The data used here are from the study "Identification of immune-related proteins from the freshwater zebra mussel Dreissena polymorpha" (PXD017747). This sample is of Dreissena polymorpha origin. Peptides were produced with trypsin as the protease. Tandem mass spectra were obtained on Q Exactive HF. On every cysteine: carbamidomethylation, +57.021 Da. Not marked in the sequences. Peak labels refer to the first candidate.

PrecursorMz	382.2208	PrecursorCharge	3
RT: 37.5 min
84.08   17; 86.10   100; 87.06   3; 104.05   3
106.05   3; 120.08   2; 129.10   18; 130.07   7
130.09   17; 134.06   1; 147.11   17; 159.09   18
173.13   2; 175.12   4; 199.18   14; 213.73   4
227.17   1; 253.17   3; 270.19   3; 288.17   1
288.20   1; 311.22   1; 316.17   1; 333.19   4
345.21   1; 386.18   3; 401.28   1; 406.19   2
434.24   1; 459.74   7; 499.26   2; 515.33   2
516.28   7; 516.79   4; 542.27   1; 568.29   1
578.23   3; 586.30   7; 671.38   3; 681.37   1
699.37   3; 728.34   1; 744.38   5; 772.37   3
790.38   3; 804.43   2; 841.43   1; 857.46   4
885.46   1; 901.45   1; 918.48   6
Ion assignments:
147.11 → y1 +K
333.19 → y2 +W
434.24 → y3 +T
345.21 → y5^2+ +RV
804.43 → y6 +D
918.48 → y7 +N
459.74 → y7^2+
516.28 → y8^2+ +I
227.17 → b2 +II
129.10 → y1-H2O
130.09 → y1-NH3
316.17 → y2-NH3
901.45 → y7-NH3
199.18 → a2
386.18 → int. NDR
499.26 → int. INDR
84.08 → Imm-K-NH3
86.10 → Imm-L/I
87.06 → Imm-N
159.09 → Imm-W
Best candidate: IINDRVTWK
Conf.: 99%
Elemental formula: C52H85N15O14; Monoisotopic mass: 1143.6400 Da; Error: +0.5 ppm; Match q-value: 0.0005; Species: Dreissena polymorpha; Precursor neutral mass: 1143.641 Da